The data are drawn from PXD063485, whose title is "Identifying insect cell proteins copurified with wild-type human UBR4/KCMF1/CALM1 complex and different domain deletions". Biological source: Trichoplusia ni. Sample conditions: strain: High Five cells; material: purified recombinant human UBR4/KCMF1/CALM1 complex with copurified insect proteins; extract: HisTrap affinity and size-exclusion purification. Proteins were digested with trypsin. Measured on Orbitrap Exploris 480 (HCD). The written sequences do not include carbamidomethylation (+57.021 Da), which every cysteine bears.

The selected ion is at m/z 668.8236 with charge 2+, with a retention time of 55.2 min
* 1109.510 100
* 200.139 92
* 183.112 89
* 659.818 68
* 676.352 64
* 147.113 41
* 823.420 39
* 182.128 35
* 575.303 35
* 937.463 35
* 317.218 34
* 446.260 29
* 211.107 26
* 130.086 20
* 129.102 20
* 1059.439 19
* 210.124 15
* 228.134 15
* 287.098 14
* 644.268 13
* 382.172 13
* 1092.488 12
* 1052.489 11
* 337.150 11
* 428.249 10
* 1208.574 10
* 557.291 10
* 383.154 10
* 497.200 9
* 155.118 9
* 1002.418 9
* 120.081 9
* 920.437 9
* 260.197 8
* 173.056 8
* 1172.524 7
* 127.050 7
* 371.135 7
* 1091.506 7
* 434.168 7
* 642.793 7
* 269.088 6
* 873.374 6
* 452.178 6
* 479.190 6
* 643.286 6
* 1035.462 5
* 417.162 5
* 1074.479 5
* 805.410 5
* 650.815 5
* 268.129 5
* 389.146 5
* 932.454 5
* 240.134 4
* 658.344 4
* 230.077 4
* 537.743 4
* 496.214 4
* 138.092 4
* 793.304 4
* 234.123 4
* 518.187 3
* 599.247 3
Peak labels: 147.113 is y1 +K; 260.197 is y2 +L; 317.218 is y3 +G; 446.260 is y4 +E; 575.303 is y5 +E; 676.352 is y6 +T; 823.420 is y7 +F; 937.463 is y8 +N; 1052.489 is y9 +D; 1109.510 is y10 +G; 1208.574 is y11 +V; 228.134 is b2 +QV; 129.102 is y1-H2O; 130.086 is y1-NH3; 428.249 is y4-H2O; 557.291 is y5-H2O; 658.344 is y6-H2O; 805.410 is y7-H2O; 920.437 is y8-NH3; 1035.462 is y9-NH3; 1091.506 is y10-H2O; 1092.488 is y10-NH3; 210.124 is b2-H2O; 211.107 is b2-NH3; 268.129 is b3-NH3; 382.172 is b4-H2O; 383.154 is b4-NH3; 496.214 is b5-H2O; 497.200 is b5-NH3; 643.286 is b6-H2O; 644.268 is b6-NH3; 873.374 is b8-H2O; 1002.418 is b9-H2O; 1059.439 is b10-H2O; 1172.524 is b11-H2O; 200.139 is a2; 659.818 is parent-H2O++; 173.056 is int(GD); 230.077 is int(DN); 287.098 is int(GDN); 417.162 is int(TEEG); 434.168 is int(GDNF); 120.081 is imm. F
Rank 1: QVGDNFTEEGLK (99%)
Mods: none | Elemental formula: C57H89N15O22 | Calculated monoisotopic mass: 1335.6307 Da | Precursor error: +1.5 ppm | Intensity explained: 79% | Cleavages seen: 11 of 11 | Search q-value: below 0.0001 | Protein: Citrate synthase (LOC113496076, A0A7E5VS57) | Location: 320-331 | Species: Trichoplusia ni | Neutral mass: 1335.633 Da